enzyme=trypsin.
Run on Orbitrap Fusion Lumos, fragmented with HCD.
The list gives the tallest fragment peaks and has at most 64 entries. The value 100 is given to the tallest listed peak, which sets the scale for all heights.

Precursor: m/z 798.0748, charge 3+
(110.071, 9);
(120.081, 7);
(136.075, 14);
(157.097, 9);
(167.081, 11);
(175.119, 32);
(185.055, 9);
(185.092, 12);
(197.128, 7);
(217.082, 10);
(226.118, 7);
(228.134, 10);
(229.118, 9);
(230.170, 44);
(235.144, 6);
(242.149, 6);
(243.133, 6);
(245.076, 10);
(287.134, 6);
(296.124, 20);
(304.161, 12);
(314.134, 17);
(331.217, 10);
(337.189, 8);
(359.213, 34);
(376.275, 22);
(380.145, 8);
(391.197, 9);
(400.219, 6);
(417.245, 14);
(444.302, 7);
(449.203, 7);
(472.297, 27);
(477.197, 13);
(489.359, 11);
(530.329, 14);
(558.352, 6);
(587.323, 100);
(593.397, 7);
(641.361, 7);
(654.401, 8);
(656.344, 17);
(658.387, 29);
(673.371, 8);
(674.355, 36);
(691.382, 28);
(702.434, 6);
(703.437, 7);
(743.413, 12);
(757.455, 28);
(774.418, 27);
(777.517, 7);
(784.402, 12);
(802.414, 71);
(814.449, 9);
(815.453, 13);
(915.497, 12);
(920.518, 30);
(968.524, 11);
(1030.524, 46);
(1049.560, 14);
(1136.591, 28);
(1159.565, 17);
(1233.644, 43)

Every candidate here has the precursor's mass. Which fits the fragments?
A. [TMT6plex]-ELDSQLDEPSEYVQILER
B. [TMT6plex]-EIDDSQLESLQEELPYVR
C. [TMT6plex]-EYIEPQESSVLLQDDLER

A, peptide [TMT6plex]-ELDSQLDEPSEYVQILER. Match counts for b and y ions: 18 for A, 8 for B and 4 for C.

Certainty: secure, 99%
Peak annotations: 587.323 b3+, 802.414 b5+, 1030.524 b7+, 230.170 whole tag, 1233.644 y10+, 674.355 b4+, 359.213 b1+, 175.119 y1+, 920.518 y7+, 658.387 y5+, 1136.591 y9+, 757.455 y6+, 774.418 a5+, 472.297 b2+, 296.124 int(EPS-H2O), 1159.565 b8+, 314.134 int(EPS), 656.344 b4-H2O+, 1049.560 y8+, 136.075 immonium Y, 417.245 y3+, 530.329 y4+, 477.197 int(PSEY), 915.497 b6+, 784.402 b5-H2O+, 185.092 int(PS), 304.161 y2+, 167.081 int(PS-H2O), 228.134 int(VQ), 245.076 int(DE), 217.082 int(SE), 331.217 a1+, 391.197 int(YVQ), 229.118 int(LD), 157.097 int(PS-CO), 380.145 int(SEY), 444.302 a2+, 641.361 y5-NH3+, 243.133 int(LE), 242.149 int(QL), 287.134 y2-NH3+, 400.219 y3-NH3+